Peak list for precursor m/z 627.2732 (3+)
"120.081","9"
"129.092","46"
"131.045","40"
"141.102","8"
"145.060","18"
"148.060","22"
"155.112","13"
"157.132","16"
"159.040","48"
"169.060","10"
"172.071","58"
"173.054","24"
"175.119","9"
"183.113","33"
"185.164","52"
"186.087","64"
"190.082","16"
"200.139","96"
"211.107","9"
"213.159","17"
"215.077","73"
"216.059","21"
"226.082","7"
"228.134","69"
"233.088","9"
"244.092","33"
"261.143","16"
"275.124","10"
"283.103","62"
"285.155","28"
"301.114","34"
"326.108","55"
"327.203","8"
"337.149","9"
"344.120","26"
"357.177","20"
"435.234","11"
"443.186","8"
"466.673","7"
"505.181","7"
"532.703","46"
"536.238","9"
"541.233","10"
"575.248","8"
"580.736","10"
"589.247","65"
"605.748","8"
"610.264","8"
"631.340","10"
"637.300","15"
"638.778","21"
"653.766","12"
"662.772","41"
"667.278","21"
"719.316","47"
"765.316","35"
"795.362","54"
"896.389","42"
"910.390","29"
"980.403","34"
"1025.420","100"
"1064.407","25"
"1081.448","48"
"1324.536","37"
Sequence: [+43.0058]-DGQVINETSQHHDDLE - 65%
Annotated peaks: a1 (131.045) | y1 (148.060) | b1 (159.040) | b2 (216.059) | y2 (261.143) | int. GQV (285.155) | b3-H2O (326.108) | int. VIN (327.203) | b3 (344.120) | int. INE (357.177) | b4 (443.186) | int. HHDD (505.181) | y9++ (541.233) | y10++ (605.748) | y11-H2O++ (653.766) | y11++ (662.772) | y12++ (719.316) | y6 (765.316) | y8 (980.403) | y9-NH3 (1064.407) | y9 (1081.448) | y11 (1324.536)

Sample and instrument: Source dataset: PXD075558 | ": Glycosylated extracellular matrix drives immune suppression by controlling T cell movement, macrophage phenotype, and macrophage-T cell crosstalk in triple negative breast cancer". Taxon: Homo sapiens. Protease used: trypsin. Source instrument: Q Exactive.